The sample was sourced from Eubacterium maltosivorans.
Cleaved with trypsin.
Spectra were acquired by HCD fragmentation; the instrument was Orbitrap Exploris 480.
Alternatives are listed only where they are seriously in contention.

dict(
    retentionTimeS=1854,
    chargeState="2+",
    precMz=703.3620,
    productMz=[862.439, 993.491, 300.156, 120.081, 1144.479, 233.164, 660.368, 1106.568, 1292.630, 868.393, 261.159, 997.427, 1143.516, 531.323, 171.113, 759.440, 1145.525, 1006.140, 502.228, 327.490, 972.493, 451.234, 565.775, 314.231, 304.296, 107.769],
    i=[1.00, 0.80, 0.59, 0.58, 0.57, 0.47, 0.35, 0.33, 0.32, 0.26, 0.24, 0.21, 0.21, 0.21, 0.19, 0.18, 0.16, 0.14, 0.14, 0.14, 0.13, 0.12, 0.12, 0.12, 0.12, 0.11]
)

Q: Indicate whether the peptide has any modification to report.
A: Modifications to report: none.

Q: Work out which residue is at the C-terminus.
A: The residue is arginine (R).

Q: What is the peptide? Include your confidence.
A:
1. IGELMCVEVASVR	0.99

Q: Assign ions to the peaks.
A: {"y(5)": 531.323, "y(6)": 660.368, "y(7)": 759.440, "y(8)": 862.439, "y(9)": 993.491, "y(10)": 1106.568, "y(12)": 1292.630, "b(2)": 171.113, "b(3)": 300.156}

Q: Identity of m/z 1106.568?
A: m/z 1106.568 is assigned as y(10), that is, the last 10 residues (LMCVEVASVR), charge 1+.

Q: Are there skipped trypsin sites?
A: None present.

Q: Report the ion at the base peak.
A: m/z 862.439 = y(8); the last 8 residues (CVEVASVR), charge 1+.